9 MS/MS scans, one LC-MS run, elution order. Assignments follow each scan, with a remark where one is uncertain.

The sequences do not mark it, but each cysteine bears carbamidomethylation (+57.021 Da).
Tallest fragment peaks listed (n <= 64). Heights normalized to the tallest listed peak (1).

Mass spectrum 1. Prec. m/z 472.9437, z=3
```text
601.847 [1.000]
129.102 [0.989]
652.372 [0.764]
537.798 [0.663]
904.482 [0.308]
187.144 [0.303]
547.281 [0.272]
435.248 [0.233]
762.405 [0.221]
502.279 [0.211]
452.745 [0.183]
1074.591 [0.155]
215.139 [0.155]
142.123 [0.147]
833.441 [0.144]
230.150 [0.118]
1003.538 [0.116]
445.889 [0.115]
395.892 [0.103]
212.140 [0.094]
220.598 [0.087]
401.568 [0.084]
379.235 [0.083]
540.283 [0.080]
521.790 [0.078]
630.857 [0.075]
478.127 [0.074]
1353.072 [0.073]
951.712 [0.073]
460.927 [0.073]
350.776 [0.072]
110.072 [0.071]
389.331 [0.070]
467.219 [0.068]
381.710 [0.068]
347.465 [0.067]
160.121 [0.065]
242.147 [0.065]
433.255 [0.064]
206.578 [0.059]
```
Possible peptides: no peptide assigned

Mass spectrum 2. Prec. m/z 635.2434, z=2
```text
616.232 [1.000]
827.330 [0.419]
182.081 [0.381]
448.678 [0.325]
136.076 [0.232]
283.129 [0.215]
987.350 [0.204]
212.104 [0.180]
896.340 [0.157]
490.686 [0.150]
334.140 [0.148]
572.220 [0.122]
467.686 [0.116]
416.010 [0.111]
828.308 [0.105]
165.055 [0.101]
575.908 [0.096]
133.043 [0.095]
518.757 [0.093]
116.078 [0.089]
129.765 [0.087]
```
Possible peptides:
* RDDNDPNCTY, 0.90
Share of listed intensity explained: 62%; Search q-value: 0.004; Residues whose order the peaks leave open: R1-D5, P6-N7
Ions assigned:
  133.04 imm(C(cam))
  136.08 imm(Y)
  182.08 y1
  212.10 int. PN
  283.13 y2
  616.23 b5
  827.33 b7
  987.35 b8

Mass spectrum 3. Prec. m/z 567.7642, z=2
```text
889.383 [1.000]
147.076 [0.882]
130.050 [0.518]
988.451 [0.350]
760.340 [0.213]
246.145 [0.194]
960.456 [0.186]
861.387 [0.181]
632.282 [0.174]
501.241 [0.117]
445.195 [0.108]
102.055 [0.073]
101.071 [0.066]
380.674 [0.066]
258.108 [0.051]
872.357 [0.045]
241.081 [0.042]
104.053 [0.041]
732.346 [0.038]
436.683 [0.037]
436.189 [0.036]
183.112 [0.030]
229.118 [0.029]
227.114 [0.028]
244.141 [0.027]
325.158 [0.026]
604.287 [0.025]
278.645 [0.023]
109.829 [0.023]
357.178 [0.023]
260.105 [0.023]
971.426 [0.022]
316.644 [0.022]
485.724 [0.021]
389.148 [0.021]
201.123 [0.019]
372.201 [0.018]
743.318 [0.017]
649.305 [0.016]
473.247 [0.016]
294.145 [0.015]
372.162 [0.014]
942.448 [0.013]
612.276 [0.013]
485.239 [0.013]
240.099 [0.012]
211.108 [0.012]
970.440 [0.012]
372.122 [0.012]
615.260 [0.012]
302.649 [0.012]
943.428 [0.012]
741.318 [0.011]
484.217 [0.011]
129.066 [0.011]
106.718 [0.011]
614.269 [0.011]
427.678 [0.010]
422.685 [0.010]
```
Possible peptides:
* SRQEMQEVQ, 0.90
Share of listed intensity explained: 94%; Residues whose order the peaks leave open: S1-R2
Ions assigned:
  101.07 imm(Q)
  102.06 imm(E)
  104.05 imm(M)
  129.07 y1-H2O
  130.05 y1-NH3
  147.08 y1
  227.11 b2-NH3
  229.12 y2-NH3
  240.10 int. QE-H2O
  244.14 b2
  246.15 y2
  258.11 int. QE
  260.11 int. MQ
  316.64 b5 2+
  357.18 y3-H2O
  372.16 b6-NH3 2+
  372.20 b3
  380.67 b6 2+
  389.15 int. QEM
  436.19 b7-H2O 2+
  436.68 b7-NH3 2+
  445.20 b7 2+
  473.25 a4
  484.22 b4-NH3
  485.24 y4-H2O
  485.72 b8-H2O 2+
  501.24 b4
  604.29 a5
  614.27 b5-H2O
  615.26 b5-NH3
  632.28 b5
  732.35 a6
  743.32 b6-NH3
  760.34 b6
  861.39 a7
  872.36 b7-NH3
  889.38 b7
  960.46 a8
  970.44 b8-H2O
  971.43 b8-NH3
  988.45 b8

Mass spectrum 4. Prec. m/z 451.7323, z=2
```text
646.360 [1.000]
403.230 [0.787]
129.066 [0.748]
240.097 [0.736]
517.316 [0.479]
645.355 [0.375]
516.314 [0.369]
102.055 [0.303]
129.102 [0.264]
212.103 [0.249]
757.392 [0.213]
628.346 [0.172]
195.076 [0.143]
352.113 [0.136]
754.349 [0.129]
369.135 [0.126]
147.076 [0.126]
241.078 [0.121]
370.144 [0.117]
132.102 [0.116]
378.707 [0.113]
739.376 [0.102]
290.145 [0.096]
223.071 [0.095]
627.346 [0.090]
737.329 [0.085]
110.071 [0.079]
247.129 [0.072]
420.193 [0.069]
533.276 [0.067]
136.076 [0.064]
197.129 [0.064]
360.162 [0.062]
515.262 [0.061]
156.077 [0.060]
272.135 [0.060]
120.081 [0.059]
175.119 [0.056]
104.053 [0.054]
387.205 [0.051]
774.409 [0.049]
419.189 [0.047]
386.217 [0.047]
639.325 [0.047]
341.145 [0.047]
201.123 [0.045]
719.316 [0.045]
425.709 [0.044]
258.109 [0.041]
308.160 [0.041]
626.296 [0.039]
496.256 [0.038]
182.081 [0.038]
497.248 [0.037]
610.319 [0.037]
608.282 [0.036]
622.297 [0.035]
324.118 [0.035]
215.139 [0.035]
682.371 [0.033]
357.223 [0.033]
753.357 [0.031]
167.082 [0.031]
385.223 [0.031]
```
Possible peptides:
* QEEIRDL, 0.98
Share of listed intensity explained: 32%; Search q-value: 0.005; Residues whose order the peaks leave open: Q1-E2
Ions assigned:
  102.06 imm(E)
  132.10 y1
  240.10 b2-H2O
  247.13 y2
  258.11 b2
  385.22 y3-H2O
  403.23 y3
  516.31 y4
  627.35 y5-H2O
  645.36 y5
  753.36 b6-H2O

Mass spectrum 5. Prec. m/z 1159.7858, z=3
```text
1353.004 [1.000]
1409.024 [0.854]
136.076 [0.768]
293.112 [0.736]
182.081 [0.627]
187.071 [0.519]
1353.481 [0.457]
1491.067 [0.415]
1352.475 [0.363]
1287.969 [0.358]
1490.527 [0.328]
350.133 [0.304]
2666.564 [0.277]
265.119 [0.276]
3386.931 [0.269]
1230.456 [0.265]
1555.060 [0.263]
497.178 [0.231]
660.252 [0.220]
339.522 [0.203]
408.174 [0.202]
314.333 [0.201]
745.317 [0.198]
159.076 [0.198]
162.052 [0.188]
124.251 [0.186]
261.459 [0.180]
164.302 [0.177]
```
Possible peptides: unknown

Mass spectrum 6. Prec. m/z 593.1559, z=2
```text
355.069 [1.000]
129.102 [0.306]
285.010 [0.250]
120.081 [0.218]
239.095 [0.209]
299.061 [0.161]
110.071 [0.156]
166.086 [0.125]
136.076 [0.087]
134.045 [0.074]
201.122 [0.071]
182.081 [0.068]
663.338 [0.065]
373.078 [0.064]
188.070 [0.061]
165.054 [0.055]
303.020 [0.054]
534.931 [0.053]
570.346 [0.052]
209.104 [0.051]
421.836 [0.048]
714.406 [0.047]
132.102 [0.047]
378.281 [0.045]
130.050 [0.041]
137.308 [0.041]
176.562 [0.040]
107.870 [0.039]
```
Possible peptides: unknown

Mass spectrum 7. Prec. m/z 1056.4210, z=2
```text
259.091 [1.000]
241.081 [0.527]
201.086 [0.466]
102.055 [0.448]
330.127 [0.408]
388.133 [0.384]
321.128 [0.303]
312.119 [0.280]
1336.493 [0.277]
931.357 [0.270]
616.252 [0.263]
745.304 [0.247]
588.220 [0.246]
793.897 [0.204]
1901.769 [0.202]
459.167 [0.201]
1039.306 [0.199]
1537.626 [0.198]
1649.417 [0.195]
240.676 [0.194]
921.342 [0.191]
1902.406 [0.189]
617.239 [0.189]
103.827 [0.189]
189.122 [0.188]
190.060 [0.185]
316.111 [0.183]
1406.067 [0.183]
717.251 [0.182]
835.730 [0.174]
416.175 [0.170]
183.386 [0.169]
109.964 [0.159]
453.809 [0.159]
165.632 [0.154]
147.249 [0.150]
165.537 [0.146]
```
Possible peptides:
* QDATAEEGEFEEEAEEEVA, 0.90
Share of listed intensity explained: 20%; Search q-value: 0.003; Residues whose order the peaks leave open: Q1-T4, A5-E6, G8-E9, F10-E12, E13-E17, V18-A19
Ions assigned:
  102.06 imm(E)
  189.12 y2
  416.18 b4
  616.25 b6
  745.30 b7
  931.36 b9
  1336.49 b12

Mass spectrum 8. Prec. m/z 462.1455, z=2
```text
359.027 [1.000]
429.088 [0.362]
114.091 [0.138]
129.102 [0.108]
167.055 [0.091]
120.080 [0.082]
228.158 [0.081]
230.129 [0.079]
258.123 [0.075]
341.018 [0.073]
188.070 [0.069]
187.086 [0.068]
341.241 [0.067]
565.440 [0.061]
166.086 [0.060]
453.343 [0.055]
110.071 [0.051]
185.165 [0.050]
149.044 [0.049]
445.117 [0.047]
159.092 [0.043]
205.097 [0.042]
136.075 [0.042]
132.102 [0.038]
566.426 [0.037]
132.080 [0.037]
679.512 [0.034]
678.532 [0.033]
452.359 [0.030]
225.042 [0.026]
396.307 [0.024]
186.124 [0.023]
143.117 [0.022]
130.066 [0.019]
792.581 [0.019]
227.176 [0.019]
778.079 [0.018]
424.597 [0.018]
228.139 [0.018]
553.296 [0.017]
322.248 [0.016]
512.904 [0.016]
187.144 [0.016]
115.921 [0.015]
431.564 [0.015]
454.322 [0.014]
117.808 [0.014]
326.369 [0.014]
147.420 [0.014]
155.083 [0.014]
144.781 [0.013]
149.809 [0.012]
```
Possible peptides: none found

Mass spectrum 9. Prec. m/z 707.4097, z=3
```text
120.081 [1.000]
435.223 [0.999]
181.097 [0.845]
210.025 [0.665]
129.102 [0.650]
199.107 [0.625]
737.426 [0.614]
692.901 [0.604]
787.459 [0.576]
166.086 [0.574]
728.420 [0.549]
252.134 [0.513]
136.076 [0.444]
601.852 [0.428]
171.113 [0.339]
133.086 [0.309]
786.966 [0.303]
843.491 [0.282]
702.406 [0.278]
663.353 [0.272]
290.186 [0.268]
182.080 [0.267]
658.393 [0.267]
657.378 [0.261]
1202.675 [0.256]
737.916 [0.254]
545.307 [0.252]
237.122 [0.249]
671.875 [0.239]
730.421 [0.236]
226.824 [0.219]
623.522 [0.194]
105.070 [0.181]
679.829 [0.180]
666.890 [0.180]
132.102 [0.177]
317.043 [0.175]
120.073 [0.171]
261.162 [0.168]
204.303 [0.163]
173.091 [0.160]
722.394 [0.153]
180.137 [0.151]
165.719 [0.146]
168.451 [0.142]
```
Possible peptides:
* NKVLGHVNNILISAVLPTAF, 0.90
Share of listed intensity explained: 38%; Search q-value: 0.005; Residues whose order the peaks leave open: N1-I10, S13-A14, P17-T18
Ions assigned:
  120.08 imm(F)
  166.09 y1
  237.12 y2
  435.22 y4
  545.31 b10 2+
  601.85 b11 2+
  658.39 b12 2+
  692.90 b13-H2O 2+
  728.42 b14-H2O 2+
  737.43 b14 2+
  786.97 b15 2+
  843.49 b16 2+

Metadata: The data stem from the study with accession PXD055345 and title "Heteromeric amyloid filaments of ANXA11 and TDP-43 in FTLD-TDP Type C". Taxon: Homo sapiens. The proteins had been digested by chymotrypsin. Instrument: Q Exactive Plus; fragmentation: HCD.